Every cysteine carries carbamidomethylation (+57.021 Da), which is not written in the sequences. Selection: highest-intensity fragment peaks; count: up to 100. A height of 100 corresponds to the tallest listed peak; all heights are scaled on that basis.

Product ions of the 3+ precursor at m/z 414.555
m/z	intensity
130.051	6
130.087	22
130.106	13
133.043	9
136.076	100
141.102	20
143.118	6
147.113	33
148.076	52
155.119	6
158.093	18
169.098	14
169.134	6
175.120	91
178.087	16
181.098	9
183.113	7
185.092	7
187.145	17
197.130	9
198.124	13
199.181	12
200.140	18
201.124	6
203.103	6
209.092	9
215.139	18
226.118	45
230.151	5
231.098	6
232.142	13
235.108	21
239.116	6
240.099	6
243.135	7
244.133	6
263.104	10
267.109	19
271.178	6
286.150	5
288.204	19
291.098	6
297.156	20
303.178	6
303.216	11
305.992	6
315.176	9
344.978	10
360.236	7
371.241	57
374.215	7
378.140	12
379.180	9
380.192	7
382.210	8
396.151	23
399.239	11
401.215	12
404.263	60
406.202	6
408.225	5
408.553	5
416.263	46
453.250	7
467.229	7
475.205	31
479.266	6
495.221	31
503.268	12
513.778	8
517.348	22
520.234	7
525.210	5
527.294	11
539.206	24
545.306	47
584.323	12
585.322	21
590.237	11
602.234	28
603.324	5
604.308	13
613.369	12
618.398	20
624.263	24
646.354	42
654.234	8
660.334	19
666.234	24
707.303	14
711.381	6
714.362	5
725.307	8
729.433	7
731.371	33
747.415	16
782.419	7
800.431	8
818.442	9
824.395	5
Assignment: HEEVETITKR (prob. 0.99)
Chemical formula: C52H88N16O19
Monoisotopic mass: 1240.6412 Da
Bond coverage: 8 of 9
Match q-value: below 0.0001
Protein: LEM domain-containing protein (101739908, A0A8R2LXJ7)
Position in protein: 131-140
Precursor neutral mass: 1240.643 Da
Peak assignments:
175.120  y1
303.216  y2
404.263  y3
517.348  y4
618.398  y5
267.109  b2
396.151  b3
495.221  b4
624.263  b5
725.307  b6
158.093  y1-NH3
729.433  y6-H2O
378.140  b3-H2O
707.303  b6-H2O
239.116  a2
467.229  a4
408.553  prec-H2O+++

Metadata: Origin (species): Bombyx mori. The sample: material: whole animal; time: pupa, day 3 post-pupation; stage: pupa. Protease: trypsin. These are HCD spectra acquired on Orbitrap Exploris 480.